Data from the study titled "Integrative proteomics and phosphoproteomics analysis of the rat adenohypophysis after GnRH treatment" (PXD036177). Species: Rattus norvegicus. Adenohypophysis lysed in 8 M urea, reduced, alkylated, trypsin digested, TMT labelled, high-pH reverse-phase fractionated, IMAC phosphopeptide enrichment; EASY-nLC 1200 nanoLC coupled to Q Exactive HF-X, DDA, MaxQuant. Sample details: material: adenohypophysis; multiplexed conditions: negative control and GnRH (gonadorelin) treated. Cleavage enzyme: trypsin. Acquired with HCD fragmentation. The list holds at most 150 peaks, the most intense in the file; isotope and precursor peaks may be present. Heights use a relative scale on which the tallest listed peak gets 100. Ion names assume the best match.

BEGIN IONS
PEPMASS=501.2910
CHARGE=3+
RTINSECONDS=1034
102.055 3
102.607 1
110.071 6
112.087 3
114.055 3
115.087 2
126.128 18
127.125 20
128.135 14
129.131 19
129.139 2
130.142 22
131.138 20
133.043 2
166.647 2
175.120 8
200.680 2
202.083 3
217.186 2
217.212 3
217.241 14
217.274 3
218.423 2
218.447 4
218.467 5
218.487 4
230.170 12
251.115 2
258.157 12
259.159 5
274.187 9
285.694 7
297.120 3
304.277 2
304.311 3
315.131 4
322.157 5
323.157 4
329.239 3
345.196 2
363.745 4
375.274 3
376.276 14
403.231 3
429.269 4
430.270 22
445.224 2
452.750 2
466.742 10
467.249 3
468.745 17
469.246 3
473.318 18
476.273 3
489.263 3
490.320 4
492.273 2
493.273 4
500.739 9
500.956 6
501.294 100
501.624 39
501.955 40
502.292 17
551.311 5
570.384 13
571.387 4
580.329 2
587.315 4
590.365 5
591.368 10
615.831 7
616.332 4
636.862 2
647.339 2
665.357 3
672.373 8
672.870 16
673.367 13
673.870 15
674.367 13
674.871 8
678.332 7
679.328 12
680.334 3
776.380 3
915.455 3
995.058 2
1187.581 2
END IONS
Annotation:
376.276: y1
570.384: y3
285.694: y3++
363.745: y4++
587.315: y8++
329.239: b1
489.263: b2
647.339: b4
776.380: b5
466.742: b6++
915.455: b6-NH3
102.055: Imm-E
112.087: Imm-R-NH3
133.043: Imm-C(cam)
230.170: tag ion
126.128: reporter ion
127.125: reporter ion
128.135: reporter ion
129.131: reporter ion
129.139: reporter ion
130.142: reporter ion
131.138: reporter ion
467.249: b6++ isotope
571.387: y3 isotope
Best hit: (tmt)-VC(cam)ASERPPK(tmt) (near certain)
Molecular formula: C59[13C]8H114N16[15N]2O18S
Monoisotopic mass: 1500.8488 Da
Precursor mass error: +1.6 ppm
Bonds covered: 6 of 8
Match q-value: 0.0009